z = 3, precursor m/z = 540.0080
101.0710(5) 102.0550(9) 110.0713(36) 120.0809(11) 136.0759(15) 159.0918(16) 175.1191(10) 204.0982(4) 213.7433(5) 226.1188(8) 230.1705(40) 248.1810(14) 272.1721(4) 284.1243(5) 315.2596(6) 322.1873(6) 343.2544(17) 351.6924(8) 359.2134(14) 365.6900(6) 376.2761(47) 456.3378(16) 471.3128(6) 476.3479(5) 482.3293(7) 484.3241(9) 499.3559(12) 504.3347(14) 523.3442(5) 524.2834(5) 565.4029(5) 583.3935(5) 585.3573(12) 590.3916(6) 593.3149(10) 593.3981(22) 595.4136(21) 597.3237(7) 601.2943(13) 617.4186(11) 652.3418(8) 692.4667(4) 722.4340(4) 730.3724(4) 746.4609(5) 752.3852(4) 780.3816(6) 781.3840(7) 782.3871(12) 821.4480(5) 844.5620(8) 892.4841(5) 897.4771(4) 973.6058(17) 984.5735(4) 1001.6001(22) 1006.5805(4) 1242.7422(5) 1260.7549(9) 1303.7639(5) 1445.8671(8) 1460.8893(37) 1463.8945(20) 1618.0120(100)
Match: [TMT6plex]-IRLPYELQK[TMT6plex]
ID confidence: 0.99
PTMs: a TMT 6/10/11-plex tag on the N-terminus and a TMT 6/10/11-plex tag on K9; Chemical formula: C70[13C]8H130N16[15N]2O18; Calculated mass: 1617.0020 Da; Organism: Homo sapiens; Precursor neutral mass: 1617.002 Da; Residues whose order the peaks leave open: P4-Y5
Marked peaks: y1 376.2761 | y2 504.3347 | y3 617.4186 | y4 746.4609 | y6 1006.5805 | b1 343.2544 | b2 499.3559 | b6 1001.6001 | b8 1242.7422 | b2-NH3 482.3293 | b3-NH3 595.4136 | b4-NH3 692.4667 | b6-NH3 984.5735 | a1 315.2596 | a6 973.6058 | parent 1618.0120 | immonium Q 101.0710 | immonium E 102.0550 | immonium Y 136.0759 | intact tag 230.1705

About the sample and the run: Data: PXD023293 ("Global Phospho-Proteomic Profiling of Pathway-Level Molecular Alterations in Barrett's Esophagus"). The sample was prepared from Homo sapiens. Digest: trypsin. Tandem mass spectra were obtained on Q Exactive HF-X. Charge deconvolution was applied to those fragments whose charge was readable.